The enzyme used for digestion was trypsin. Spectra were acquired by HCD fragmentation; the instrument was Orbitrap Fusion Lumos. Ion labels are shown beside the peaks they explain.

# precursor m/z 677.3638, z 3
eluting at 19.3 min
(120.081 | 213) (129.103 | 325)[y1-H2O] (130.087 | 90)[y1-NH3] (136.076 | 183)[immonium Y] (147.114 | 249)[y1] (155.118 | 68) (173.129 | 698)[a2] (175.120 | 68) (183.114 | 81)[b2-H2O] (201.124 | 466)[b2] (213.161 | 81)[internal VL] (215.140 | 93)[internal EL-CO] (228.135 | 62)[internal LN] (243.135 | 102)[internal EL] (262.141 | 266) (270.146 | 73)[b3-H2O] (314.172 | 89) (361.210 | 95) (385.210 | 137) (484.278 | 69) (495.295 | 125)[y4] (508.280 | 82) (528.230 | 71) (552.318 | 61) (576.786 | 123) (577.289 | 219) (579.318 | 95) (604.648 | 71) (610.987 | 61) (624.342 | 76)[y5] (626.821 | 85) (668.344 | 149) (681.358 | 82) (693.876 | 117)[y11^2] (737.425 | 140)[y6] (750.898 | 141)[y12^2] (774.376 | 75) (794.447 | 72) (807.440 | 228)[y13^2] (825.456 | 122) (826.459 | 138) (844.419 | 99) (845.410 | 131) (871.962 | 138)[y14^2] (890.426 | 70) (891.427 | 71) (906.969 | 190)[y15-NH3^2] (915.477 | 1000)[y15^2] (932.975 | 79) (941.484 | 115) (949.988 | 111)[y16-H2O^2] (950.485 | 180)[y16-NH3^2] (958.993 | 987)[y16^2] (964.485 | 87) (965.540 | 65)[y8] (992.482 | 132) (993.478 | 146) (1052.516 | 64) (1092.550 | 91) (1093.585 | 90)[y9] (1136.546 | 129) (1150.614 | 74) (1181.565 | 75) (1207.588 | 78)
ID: LSSELNH[+57.0215]VQEVLEGYKK
Match confidence: 0.50
Could also be: LSSELNHVQEVLEGYK[+57.0215]K, 0.10; LSSELNHVQE[+57.0215]VLEGYKK, 0.05
Localization is not certain.
Observed mass: 2029.070 Da